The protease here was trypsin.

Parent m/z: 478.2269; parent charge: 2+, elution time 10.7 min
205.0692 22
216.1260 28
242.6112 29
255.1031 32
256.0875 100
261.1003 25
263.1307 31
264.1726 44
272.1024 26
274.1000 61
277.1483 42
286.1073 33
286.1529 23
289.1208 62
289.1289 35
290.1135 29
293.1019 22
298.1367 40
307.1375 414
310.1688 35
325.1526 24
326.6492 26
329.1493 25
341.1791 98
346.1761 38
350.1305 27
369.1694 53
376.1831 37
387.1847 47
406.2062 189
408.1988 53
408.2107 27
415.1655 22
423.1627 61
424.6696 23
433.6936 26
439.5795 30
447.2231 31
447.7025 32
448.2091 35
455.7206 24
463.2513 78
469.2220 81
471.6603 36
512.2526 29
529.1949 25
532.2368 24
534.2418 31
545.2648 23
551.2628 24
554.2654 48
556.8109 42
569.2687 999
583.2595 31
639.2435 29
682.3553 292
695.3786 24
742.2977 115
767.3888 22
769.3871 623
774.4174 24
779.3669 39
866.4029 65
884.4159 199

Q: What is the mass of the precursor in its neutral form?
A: Neutral mass: 954.439 Da; formula: (m/z − 1.00728) × 2.

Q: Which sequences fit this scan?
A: ADSIYVC[+57.0215]K
Est. probability: 99%

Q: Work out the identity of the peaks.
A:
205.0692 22 unassigned
216.1260 28 unassigned
242.6112 29 unassigned
255.1031 32 unassigned
256.0875 100 b3-H2O+
261.1003 25 unassigned
263.1307 31 unassigned
264.1726 44 unassigned
272.1024 26 unassigned
274.1000 61 b3+
277.1483 42 unassigned
286.1073 33 unassigned
286.1529 23 unassigned
289.1208 62 unassigned
289.1289 35 y2-H2O+
290.1135 29 y2-NH3+
293.1019 22 unassigned
298.1367 40 unassigned
307.1375 414 y2+
310.1688 35 unassigned
325.1526 24 unassigned
326.6492 26 unassigned
329.1493 25 unassigned
341.1791 98 unassigned
346.1761 38 unassigned
350.1305 27 unassigned
369.1694 53 b4-H2O+
376.1831 37 y6-H2O++
387.1847 47 b4+
406.2062 189 y3+
408.1988 53 unassigned
408.2107 27 unassigned
415.1655 22 unassigned
423.1627 61 internal YVC[+57.0215]
424.6696 23 unassigned
433.6936 26 unassigned
439.5795 30 unassigned
447.2231 31 unassigned
447.7025 32 unassigned
448.2091 35 unassigned
455.7206 24 unassigned
463.2513 78 internal SIYV
469.2220 81 p-H2O++
471.6603 36 unassigned
512.2526 29 unassigned
529.1949 25 unassigned
532.2368 24 b5-H2O+
534.2418 31 unassigned
545.2648 23 unassigned
551.2628 24 y4-H2O+
554.2654 48 unassigned
556.8109 42 unassigned
569.2687 999 y4+
583.2595 31 unassigned
639.2435 29 unassigned
682.3553 292 y5+
695.3786 24 unassigned
742.2977 115 unassigned
767.3888 22 unassigned
769.3871 623 y6+
774.4174 24 unassigned
779.3669 39 unassigned
866.4029 65 y7-H2O+
884.4159 199 y7+

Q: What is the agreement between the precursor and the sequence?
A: The expected m/z is 478.2313, making the error -9.2 ppm.